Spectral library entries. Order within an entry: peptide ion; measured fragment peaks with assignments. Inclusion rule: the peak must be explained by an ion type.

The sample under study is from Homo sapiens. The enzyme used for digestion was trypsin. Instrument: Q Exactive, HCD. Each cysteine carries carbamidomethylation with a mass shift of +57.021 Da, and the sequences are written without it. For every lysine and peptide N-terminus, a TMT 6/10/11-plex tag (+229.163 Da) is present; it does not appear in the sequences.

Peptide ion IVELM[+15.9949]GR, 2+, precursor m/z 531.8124
(157.108, 11) (y(1)-H2O)
(158.092, 104) (y(1)-NH3)
(175.119, 215) (y(1))
(215.114, 49) (y(2)-NH3)
(230.170, 298) (tag ion)
(232.140, 47) (y(2))
(315.259, 112) (a(1))
(343.254, 159) (b(1))
(414.328, 72) (a(2))
(428.261, 86) (y(4)-CH4SO)
(442.322, 88) (b(2))
(499.813, 999) (prec-CH4SO++)
(543.369, 46) (a(3))
(557.304, 20) (y(5)-CH4SO)
(571.365, 262) (b(3))
(656.372, 98) (y(6)-CH4SO)
(656.455, 46) (a(4))
(684.447, 91) (b(4))
(767.487, 40) (b(5)-CH4SO)
Probability correct: 98%

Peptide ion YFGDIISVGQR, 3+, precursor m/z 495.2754
(120.081, 26) (F immonium)
(158.093, 39) (y(1)-NH3)
(159.113, 68) (internal SV-CO)
(175.119, 115) (y(1))
(186.088, 58) (internal GQ)
(187.108, 29) (internal SV)
(201.124, 19) (internal IS)
(230.171, 106) (tag ion)
(286.151, 22) (y(2)-NH3)
(343.172, 51) (y(3)-NH3)
(360.199, 189) (y(3))
(365.238, 80) (a(1))
(393.234, 103) (b(1))
(442.242, 20) (y(4)-NH3)
(459.268, 114) (y(4))
(512.308, 16) (a(2))
(529.273, 16) (y(5)-NH3)
(540.303, 66) (b(2))
(546.300, 501) (y(5))
(597.324, 76) (b(3))
(659.384, 88) (y(6))
(712.351, 999) (b(4))
(797.436, 45) (a(5))
(825.435, 143) (b(5))
(1007.541, 20) (b(7)-H2O)
Probability correct: 99%

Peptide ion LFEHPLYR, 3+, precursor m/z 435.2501
(120.081, 251) (F immonium)
(136.076, 190) (Y immonium)
(157.108, 33) (y(1)-H2O)
(158.093, 125) (y(1)-NH3)
(175.119, 443) (y(1))
(183.149, 270) (internal PL-CO)
(211.144, 185) (internal PL)
(230.170, 842) (tag ion)
(249.159, 105) (internal LY-CO)
(267.108, 37) (internal EH)
(274.663, 209) (y(4)++)
(277.154, 37) (internal LY)
(315.259, 304) (a(1))
(321.156, 264) (y(2)-NH3)
(338.182, 368) (y(2))
(343.254, 859) (b(1))
(378.715, 106) (b(4)++)
(451.266, 572) (y(3))
(462.327, 136) (a(2))
(490.323, 655) (b(2))
(530.307, 28) (y(4)-H2O)
(531.292, 146) (y(4)-NH3)
(548.319, 955) (y(4))
(591.370, 501) (a(3))
(619.366, 999) (b(3))
(685.378, 40) (y(5))
Probability correct: 99%

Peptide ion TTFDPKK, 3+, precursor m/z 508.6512
(230.170, 690) (tag ion)
(303.223, 52) (a(1))
(331.218, 83) (b(1))
(376.275, 245) (y(1))
(415.796, 999) (y(3)++)
(432.265, 60) (b(2))
(551.339, 19) (a(3))
(579.336, 19) (b(3))
(597.366, 48) (y(6)++)
(694.360, 588) (b(4))
(830.584, 44) (y(3))
Probability correct: 90%